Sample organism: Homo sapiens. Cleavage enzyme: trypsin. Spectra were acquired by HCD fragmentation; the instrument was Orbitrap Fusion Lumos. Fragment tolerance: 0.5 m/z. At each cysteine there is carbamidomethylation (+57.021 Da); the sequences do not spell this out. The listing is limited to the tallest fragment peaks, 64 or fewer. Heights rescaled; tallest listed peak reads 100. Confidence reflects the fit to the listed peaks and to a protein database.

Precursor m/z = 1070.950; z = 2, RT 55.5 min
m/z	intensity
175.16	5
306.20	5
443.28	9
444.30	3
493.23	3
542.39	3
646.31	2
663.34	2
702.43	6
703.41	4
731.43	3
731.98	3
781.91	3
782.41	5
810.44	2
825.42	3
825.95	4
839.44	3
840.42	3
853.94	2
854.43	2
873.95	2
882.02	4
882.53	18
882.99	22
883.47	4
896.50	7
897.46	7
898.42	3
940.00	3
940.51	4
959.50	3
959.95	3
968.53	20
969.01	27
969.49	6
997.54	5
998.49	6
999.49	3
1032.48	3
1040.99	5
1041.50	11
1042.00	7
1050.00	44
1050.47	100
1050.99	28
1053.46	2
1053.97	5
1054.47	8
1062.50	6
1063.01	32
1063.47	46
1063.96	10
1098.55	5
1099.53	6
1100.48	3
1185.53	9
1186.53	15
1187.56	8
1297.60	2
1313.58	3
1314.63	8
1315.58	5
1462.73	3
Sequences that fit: {"[Carbamyl]-YGDGGSTFQSTTGHCVHMR": "very low, 35%", "another sequence or form": "medium, 65%"}
Precursor neutral mass: 2139.885 Da
Matched peaks:
175.16,y1
306.20,y2
443.28,y3
542.39,y4
702.43,y5
839.44,y6
896.50,y7
997.54,y8
1098.55,y9
1185.53,y10
1313.58,y11
882.02,y16(2+)
493.23,b5
663.34,b7-18
810.44,b8-18
444.30,y3 13C